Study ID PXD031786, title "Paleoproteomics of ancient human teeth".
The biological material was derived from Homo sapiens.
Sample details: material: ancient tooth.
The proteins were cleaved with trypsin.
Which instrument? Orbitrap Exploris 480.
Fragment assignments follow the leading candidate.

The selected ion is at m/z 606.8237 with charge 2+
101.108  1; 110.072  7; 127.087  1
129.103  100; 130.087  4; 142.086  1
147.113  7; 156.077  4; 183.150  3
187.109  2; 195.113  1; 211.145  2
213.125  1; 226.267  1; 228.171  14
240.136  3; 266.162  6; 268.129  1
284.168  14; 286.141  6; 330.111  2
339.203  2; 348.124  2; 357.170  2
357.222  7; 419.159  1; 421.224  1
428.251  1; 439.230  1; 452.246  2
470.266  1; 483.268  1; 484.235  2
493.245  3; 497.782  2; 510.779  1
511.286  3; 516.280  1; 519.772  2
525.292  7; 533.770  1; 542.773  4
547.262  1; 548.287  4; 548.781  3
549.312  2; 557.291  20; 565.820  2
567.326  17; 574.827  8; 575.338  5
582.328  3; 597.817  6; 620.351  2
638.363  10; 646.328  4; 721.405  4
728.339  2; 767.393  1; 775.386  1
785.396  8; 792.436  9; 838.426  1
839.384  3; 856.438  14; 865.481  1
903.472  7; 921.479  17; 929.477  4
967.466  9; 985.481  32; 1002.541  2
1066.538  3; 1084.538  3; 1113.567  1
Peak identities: y1 +K (147.113), y2 +H (284.168), y3 +K[Carboxymethyl] (470.266), y4 +P (567.326), y5 +A (638.363), y6 +M[Oxidation] (785.396), y7 +A (856.438), y8 +E (985.481), y8^2 (493.245), y9 +K (1113.567), y9^2 (557.291), b2 +VK (228.171), b4 +EA (428.251), b6 +M[Oxidation]A (646.328), b8 +PK[Carboxymethyl] (929.477), b9 +H (1066.538), b9^2 (533.770), y1-H2O (129.103), y1-NH3 (130.087), y2-H2O (266.162), y4-H2O (549.312), y6-CH4SO (721.405), y7-CH4SO (792.436), y8-CH4SO (921.479), y8-H2O (967.466), y8-H2O^2 (484.235), y9-CH4SO^2 (525.292), y9-H2O^2 (548.287), y9-NH3^2 (548.781), b2-NH3 (211.145), b3-H2O (339.203), b5-CH4SO (511.286), b6-CH4SO (582.328), b8-CH4SO (865.481), b9-CH4SO (1002.541), parent-CH4SO^2 (574.827), parent-H2O^2 (597.817), int. EAM[Oxidation]-H2O (330.111), int. EAM[Oxidation] (348.124), int. EAM[Oxidation]A (419.159), immonium K (101.108), immonium H (110.072)
Match: VKEAM[Oxidation]APK[Carboxymethyl]HK
ID confidence: 75%